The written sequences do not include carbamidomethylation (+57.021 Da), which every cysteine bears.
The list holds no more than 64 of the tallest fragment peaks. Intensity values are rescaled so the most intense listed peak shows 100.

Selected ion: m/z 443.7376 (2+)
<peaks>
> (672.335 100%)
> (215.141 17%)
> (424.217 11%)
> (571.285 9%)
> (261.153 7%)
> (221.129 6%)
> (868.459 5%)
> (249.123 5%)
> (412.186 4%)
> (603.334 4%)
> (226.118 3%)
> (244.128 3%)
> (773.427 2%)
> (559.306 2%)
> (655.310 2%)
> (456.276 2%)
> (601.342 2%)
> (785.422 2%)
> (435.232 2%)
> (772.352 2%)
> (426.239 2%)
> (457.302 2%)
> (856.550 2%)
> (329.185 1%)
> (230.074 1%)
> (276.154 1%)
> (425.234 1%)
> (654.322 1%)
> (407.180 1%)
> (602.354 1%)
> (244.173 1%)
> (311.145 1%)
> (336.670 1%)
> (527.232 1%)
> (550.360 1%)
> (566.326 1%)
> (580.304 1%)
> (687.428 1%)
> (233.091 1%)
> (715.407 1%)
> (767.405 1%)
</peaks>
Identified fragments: 215.141 b2, 221.129 int TF-CO, 244.128 y2-NH3, 249.123 int TF, 261.153 y2, 336.670 y5++, 412.186 int TFY, 424.217 y3, 435.232 precursor-NH3++, 571.285 y4, 654.322 y5-H2O, 655.310 y5-NH3, 672.335 y5, 767.405 y6-H2O, 785.422 y6
Likeliest peptide: TITFYNK (confidence 99%)
Mods: none
Bond coverage: 5 of 6
Observed mass: 885.461 Da

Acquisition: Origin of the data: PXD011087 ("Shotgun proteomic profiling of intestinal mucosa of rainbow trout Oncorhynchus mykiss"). The sample was obtained from Oncorhynchus mykiss. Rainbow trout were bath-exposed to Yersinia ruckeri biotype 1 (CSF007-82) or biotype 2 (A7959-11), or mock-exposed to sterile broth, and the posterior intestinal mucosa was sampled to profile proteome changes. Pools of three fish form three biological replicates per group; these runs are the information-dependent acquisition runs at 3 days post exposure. Experimental condition: material: posterior intestinal mucosa; treatment: mock exposure (sterile tryptic soya broth); time: 3 days post exposure; extract: FASP tryptic digest. The proteins underwent trypsin digestion. The instrument was TripleTOF 5600.